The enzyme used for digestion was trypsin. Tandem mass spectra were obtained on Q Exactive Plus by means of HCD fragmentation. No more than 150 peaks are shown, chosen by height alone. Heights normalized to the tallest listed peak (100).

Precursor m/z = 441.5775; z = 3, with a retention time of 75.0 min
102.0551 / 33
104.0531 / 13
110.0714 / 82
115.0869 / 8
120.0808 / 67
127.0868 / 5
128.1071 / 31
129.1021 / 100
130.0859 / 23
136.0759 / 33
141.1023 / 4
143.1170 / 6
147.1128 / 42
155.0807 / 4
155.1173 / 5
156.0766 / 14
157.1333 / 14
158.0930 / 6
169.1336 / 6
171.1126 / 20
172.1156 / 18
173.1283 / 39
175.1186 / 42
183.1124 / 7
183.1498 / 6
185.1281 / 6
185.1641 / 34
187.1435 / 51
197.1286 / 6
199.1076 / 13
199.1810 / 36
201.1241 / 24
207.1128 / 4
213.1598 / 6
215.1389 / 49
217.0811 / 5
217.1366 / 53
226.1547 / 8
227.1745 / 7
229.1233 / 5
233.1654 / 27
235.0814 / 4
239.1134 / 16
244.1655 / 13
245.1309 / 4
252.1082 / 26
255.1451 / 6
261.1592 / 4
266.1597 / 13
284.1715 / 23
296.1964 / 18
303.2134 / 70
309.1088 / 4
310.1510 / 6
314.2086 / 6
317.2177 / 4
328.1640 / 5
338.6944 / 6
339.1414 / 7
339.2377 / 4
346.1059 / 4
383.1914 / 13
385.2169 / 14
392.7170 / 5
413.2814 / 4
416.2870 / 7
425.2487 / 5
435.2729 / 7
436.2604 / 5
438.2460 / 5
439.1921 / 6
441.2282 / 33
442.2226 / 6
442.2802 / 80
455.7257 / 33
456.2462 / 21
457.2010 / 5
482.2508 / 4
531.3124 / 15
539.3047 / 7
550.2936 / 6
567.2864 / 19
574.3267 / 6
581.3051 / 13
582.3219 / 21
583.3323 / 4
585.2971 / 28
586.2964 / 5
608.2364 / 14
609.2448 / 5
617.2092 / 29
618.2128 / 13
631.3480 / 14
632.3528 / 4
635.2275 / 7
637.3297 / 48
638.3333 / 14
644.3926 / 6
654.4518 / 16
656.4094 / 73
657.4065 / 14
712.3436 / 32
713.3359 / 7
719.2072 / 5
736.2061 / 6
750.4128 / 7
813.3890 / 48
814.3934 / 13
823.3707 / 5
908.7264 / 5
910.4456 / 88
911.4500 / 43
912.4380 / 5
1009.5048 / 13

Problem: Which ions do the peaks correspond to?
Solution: 104.0531 [Imm-M] | 136.0759 [Imm-Y] | 158.0930 [y1-NH3] | 173.1283 [a2] | 175.1186 [y1] | 183.1124 [b2-H2O] | 201.1241 [b2] | 296.1964 [b3-H2O] | 303.2134 [y2] | 314.2086 [b3] | 413.2814 [b4] | 455.7257 [y7^2] | 581.3051 [y4] | 608.2364 [int(PTMYD)] | 609.2448 [int(PTMYD) iso1] | 712.3436 [y5] | 813.3890 [y6] | 814.3934 [y6 iso1] | 910.4456 [y7] | 911.4500 [y7 iso1] | 1009.5048 [y8]

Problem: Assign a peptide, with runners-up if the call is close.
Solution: VTIVPTMYDKR
Reliability: 0.99

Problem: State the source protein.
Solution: ParA family protein (VC_2061, Q9KQD9), residues 181 to 191.

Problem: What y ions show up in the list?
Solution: y1, y2, y4, y5, y6, y7 and y8.